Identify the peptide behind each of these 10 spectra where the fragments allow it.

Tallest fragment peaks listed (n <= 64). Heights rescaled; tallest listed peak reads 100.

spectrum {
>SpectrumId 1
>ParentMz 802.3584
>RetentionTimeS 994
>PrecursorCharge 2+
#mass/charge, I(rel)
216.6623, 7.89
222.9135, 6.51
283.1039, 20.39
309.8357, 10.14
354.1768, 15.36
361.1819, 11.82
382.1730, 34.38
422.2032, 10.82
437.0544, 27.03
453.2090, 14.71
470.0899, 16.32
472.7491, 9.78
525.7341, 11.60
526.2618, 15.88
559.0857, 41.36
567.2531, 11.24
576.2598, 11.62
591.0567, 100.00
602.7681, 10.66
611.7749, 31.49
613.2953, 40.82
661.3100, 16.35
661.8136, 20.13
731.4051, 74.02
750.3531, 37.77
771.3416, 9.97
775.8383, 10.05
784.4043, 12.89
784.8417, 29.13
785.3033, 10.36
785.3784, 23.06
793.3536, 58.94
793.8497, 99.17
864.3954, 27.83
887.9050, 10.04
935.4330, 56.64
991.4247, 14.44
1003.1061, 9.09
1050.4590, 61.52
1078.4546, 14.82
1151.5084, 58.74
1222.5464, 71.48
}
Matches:
* AN[-17.0265]NVATDANHSYTSR | 0.35
* ANN[-17.0265]VATDANHSYTSR | 0.35
Observed mass: 1602.702 Da
Interpreted peaks under the best match: y4 526.2618 | y5 613.2953 | y6 750.3531 | y7 864.3954 | y8 935.4330 | y9 1050.4590 | y9++ 525.7341 | y10 1151.5084 | y10++ 576.2598 | y11 1222.5464 | y11++ 611.7749 | y12++ 661.3100 | b3 283.1039 | b4 382.1730 | b5 453.2090 | b10 991.4247 | b11 1078.4546 | y10-H2O++ 567.2531 | y11-H2O++ 602.7681 | a4 354.1768 | precursor-H2O++ 793.3536 | precursor-NH3++ 793.8497 | y12++ iso1 661.8136

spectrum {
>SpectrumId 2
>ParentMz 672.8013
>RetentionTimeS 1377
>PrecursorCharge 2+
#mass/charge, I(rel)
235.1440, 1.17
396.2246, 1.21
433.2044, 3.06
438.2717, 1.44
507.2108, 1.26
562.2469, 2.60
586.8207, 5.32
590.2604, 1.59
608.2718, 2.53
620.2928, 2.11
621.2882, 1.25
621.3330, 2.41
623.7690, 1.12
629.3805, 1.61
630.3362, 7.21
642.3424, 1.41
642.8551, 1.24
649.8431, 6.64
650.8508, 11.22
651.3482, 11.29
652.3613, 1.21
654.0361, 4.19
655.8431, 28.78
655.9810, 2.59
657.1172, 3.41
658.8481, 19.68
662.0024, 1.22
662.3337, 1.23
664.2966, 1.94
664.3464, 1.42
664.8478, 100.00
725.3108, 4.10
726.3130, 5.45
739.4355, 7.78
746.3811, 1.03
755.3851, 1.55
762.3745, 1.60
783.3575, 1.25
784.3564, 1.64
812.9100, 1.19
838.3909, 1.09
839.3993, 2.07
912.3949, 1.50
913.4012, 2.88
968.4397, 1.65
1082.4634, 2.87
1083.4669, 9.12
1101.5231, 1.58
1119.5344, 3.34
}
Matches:
* VYDELYEN[+0.9840]GNK | 0.55
* VYDELYENGN[+0.9840]K | 0.20
Observed mass: 1343.588 Da
Interpreted peaks under the best match: y4 433.2044 | y5 562.2469 | y6 725.3108 | y7 838.3909 | y9 1082.4634 | b4 507.2108 | b5 620.2928 | b6 783.3575 | b7 912.3949 | a2 235.1440

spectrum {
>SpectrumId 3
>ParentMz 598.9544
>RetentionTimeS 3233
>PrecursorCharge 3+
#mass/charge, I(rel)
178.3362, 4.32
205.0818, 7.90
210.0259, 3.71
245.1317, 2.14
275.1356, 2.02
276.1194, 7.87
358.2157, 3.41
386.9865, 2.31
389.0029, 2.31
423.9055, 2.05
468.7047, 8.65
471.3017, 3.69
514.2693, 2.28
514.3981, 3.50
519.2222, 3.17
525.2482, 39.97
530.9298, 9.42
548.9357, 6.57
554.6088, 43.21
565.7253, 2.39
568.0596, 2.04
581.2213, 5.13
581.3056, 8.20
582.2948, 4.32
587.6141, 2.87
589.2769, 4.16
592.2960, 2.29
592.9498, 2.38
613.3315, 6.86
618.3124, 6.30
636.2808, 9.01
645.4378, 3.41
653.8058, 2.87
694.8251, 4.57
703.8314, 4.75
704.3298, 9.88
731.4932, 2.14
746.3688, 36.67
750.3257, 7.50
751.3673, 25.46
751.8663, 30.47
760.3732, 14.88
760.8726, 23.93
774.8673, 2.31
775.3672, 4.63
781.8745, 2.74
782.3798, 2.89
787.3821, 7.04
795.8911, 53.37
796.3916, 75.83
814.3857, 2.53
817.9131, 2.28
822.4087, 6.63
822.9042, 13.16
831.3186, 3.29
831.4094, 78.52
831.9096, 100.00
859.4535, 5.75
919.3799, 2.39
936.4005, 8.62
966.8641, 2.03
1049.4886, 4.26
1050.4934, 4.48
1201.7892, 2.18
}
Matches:
* VC[+57.0215]NYVNWIQQTIAAN[+0.9840] | 0.90
Elemental formula: C79H119N21O25S | Observed mass: 1793.841 Da
Interpreted peaks: y2 205.0818 | y3 276.1194 | y6 618.3124 | y7 746.3688 | y8 859.4535 | b5 636.2808 | b6 750.3257 | b7 936.4005 | b8 1049.4886 | b7-NH3 919.3799 | precursor-H2O+++ 592.9498 | b8 iso1 1050.4934

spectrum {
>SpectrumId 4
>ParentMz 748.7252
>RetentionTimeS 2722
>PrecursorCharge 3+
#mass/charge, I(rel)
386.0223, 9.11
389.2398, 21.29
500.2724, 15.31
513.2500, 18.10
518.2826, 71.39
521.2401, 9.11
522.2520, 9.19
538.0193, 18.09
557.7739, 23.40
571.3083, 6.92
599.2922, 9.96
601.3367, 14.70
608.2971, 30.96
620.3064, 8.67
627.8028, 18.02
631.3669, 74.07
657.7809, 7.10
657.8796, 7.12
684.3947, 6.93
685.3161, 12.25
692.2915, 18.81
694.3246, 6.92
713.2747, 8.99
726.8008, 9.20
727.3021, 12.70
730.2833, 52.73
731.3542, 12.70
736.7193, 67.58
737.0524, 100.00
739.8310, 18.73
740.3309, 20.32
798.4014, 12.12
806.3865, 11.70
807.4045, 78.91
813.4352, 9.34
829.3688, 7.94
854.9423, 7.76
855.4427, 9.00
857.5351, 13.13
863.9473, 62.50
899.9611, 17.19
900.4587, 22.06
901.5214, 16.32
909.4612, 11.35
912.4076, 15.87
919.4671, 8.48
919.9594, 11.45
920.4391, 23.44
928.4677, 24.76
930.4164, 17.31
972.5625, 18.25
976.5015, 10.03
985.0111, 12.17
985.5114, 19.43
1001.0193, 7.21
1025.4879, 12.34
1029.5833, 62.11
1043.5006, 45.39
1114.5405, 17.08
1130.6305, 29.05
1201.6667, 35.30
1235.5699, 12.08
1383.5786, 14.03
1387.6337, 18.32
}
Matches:
* QVTVNN[+0.9840]GDTIATGDLLIEIEK | 0.80
* QVTVN[+0.9840]NGDTIATGDLLIEIEK | 0.15
Observed mass: 2243.154 Da
Interpreted peaks under the best match: y3 389.2398 | y4 518.2826 | y5 631.3669 | y7 857.5351 | y8 972.5625 | y9 1029.5833 | y10 1130.6305 | y11 1201.6667 | y11++ 601.3367 | y12++ 657.8796 | b8 829.3688 | b9 930.4164 | b10 1043.5006 | b11 1114.5405 | b14 1387.6337 | y4-H2O 500.2724 | y17-H2O++ 899.9611 | b9-H2O 912.4076 | b10-H2O 1025.4879 | y17-H2O++ iso1 900.4587

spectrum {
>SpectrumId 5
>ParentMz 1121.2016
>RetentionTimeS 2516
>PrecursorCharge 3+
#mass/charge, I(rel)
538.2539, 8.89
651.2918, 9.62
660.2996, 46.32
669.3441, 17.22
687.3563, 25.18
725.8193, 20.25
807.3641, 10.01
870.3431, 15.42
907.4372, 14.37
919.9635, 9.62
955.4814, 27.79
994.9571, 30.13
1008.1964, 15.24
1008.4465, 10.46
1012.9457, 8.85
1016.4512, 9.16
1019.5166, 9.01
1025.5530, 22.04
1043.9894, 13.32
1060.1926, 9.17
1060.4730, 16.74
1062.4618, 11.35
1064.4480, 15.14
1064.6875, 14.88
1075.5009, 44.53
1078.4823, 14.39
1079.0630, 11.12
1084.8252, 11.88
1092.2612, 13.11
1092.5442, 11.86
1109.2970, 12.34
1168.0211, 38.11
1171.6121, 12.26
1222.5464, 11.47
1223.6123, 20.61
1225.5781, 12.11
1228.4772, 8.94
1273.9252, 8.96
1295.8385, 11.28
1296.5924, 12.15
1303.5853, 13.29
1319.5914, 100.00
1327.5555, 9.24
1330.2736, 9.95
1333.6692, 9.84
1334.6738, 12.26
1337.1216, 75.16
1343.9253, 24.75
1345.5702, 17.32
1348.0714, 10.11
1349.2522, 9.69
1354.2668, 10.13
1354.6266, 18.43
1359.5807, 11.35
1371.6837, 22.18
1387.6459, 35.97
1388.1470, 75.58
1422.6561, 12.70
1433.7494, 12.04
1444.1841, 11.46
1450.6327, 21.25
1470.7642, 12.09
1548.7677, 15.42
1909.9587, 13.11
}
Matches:
* ETEIITPQISQMPVEAAAMPM[+15.9949]PQAQSTDSNK via the M+2 peak | 0.90
Elemental formula: C140H231N37O52S3 | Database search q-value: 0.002 | Observed mass: 3360.583 Da (M+2 peak)
Interpreted peaks: y6 651.2918 | y10 1075.5009 | y10++ 538.2539 | y11 1222.5464 | y12 1319.5914 | y12++ 660.2996 | y13 1450.6327 | y13++ 725.8193 | y19++ 994.9571 | y20++ 1060.4730 | y22++ 1168.0211 | y25++ 1337.1216 | y26++ 1387.6459 | y27++ 1444.1841 | b6 687.3563 | b9 1025.5530 | b12 1371.6837 | b18 1909.9587 | b6-H2O 669.3441 | b11-NH3 1223.6123 | y26++ iso1 1388.1470

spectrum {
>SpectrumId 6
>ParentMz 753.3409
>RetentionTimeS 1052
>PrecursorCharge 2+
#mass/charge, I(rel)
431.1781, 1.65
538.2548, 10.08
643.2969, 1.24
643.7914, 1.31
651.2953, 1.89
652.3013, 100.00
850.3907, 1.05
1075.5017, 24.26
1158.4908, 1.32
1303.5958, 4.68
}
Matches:
* AMPMPQAQSTDSNK | 0.90
Elemental formula: C60H100N18O23S2 | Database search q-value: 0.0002 | Observed mass: 1504.667 Da
Interpreted peaks: y6 651.2953 | y8 850.3907 | y10 1075.5017 | y10++ 538.2548 | y12 1303.5958 | y12++ 652.3013 | b4 431.1781 | b11 1158.4908 | y12-H2O++ 643.2969 | y12-NH3++ 643.7914

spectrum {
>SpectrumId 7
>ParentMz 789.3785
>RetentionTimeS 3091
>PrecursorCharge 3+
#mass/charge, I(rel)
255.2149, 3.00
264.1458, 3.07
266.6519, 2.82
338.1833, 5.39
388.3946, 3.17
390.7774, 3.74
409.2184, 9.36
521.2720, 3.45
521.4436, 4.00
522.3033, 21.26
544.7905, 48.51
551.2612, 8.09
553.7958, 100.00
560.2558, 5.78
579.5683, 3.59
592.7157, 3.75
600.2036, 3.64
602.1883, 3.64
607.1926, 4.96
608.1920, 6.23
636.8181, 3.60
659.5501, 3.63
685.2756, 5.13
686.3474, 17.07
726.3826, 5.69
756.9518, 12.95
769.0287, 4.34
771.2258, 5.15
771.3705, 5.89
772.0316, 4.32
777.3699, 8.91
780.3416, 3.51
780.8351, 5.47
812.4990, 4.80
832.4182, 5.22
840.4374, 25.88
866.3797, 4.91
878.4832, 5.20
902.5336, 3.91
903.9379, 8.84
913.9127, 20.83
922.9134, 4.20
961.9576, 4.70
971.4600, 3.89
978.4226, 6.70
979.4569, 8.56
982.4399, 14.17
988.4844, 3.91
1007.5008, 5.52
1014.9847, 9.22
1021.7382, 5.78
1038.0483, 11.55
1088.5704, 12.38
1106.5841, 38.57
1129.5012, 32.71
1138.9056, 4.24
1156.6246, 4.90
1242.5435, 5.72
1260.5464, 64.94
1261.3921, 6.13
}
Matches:
* ITTEDPLN[-17.0265]DFMPDTGTIIAYR | 0.35
Observed mass: 2365.114 Da
Interpreted peaks: y2 338.1833 | y3 409.2184 | y4 522.3033 | y10 1106.5841 | y10++ 553.7958 | y16++ 903.9379 | b5 560.2558 | b9 982.4399 | b10 1129.5012 | b11 1260.5464 | y10-H2O 1088.5704 | y10-H2O++ 544.7905 | b11-H2O 1242.5435

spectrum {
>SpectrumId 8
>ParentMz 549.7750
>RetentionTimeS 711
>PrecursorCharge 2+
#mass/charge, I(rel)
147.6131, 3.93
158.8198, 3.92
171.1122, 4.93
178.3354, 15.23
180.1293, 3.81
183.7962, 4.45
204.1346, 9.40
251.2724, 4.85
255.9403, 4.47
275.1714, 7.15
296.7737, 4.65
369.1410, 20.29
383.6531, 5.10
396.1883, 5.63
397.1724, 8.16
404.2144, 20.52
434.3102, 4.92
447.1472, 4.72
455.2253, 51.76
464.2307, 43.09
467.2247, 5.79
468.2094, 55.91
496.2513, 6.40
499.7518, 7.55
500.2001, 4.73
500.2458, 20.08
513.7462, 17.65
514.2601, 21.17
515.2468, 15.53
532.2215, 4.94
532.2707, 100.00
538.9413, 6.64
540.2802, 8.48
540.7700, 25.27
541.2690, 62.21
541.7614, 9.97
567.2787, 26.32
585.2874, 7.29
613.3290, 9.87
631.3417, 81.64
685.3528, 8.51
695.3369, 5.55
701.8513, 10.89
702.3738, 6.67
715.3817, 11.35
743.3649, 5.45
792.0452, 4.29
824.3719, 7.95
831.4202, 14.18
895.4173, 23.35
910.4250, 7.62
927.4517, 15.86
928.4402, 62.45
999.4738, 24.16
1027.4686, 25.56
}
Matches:
* VAN[-17.0265]EAVQEAGK | 0.90
Elemental formula: C46H75N13O18 | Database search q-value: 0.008 | Observed mass: 1097.535 Da
Interpreted peaks: y2 204.1346 | y3 275.1714 | y4 404.2144 | y5 532.2707 | y6 631.3417 | y7 702.3738 | y8 831.4202 | y9 928.4402 | y10 999.4738 | y10++ 500.2458 | b2 171.1122 | b4 397.1724 | b5 468.2094 | b6 567.2787 | b7 695.3369 | b8 824.3719 | b9 895.4173 | y5-H2O 514.2601 | y5-NH3 515.2468 | y6-H2O 613.3290 | y7-NH3 685.3528 | y9-H2O 910.4250 | precursor-H2O++ 540.7700 | internal-AN[-17.0265]EA 369.1410

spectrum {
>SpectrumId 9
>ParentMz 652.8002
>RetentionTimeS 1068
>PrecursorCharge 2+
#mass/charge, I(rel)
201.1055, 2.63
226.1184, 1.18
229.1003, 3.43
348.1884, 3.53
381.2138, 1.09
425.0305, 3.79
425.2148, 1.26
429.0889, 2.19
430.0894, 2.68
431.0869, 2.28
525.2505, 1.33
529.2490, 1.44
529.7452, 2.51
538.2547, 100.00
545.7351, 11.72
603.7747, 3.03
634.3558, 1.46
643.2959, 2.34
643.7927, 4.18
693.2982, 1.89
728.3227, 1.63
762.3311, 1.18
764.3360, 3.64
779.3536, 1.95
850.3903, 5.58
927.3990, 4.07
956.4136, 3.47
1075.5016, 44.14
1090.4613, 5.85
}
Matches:
* TIYYAM[+15.9949]N[+0.9840]GQAR | 0.75
Observed mass: 1303.586 Da
Interpreted peaks: y6 693.2982 | y7 764.3360 | y8 927.3990 | y9 1090.4613 | y9++ 545.7351 | precursor-H2O++ 643.7927

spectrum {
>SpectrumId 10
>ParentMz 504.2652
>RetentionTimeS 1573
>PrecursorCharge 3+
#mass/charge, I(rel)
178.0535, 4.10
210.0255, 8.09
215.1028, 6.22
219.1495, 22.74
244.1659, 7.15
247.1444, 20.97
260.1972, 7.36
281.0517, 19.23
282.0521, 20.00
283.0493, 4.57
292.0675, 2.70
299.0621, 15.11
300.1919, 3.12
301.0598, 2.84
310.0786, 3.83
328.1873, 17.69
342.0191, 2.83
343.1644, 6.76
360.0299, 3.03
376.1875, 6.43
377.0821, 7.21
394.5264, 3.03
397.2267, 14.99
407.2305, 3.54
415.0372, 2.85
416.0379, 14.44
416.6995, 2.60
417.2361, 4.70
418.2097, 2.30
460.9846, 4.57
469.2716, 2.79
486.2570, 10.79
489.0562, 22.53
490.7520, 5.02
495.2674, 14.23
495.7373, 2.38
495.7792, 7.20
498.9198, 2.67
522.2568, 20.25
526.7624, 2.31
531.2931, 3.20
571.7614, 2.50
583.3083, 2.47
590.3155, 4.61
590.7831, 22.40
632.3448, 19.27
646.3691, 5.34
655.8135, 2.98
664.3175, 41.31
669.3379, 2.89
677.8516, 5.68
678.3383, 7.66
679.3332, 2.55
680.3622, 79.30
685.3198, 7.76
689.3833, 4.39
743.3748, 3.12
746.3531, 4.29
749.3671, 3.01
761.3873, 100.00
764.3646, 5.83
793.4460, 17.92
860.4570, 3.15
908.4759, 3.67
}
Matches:
* GVLHVQQAM[+15.9949]LVHY | 0.50
Observed mass: 1509.774 Da
Interpreted peaks: y3 418.2097 | y4 531.2931 | y6 749.3671 | y11++ 677.8516 | b8++ 417.2361 | b9++ 490.7520 | y11-NH3++ 669.3379

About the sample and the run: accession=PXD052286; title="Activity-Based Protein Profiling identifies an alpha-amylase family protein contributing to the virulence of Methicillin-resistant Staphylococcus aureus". Sample origin: Staphylococcus aureus. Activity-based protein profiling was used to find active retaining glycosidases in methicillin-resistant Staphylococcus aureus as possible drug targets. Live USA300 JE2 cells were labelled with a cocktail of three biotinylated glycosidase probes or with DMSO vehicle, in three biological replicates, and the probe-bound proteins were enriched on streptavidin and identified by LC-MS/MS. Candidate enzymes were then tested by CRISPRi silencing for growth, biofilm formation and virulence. Live cells labelled with biotinylated probes (2 µM) or DMSO, lysed in RIPA, streptavidin enrichment, on-bead trypsin digestion, C18 cleanup; nanoLC C18 60 min gradient, Orbitrap Exploris 480 DDA Top20; Proteome Discoverer 2.5. Experimental condition: strain: USA300 JE2; material: cells; medium: tryptic soy agar with 100 mM MgCl2; time: 24 h growth; extract: streptavidin enrichment of probe-labelled proteins. The protease here was trypsin. Method used for fragmentation: CID.